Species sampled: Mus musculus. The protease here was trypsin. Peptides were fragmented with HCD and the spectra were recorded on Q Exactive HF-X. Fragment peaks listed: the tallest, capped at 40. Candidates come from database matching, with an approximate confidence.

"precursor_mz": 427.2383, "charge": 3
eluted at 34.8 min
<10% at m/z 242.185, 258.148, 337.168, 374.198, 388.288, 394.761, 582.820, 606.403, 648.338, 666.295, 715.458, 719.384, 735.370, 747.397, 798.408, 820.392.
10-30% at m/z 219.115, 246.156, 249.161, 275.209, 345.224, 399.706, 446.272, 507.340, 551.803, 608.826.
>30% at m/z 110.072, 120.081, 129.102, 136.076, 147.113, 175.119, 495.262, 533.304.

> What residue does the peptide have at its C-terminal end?
R, that is, arginine.

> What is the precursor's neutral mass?
1278.693 Da, the result of (m/z minus 1.00728) times 3.

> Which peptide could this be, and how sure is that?
TKFVDGVSTVAR, 0.98

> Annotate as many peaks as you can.
Imm-F = 120.081, y1 = 175.119, y2 = 246.156, y5-H2O^2 = 258.148, y3 = 345.224, y4 = 446.272, y5 = 533.304, b6 = 648.338, b7 = 747.397

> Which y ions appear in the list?
y1, y2, y3, y4 and y5.

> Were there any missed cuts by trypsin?
1, located after K2.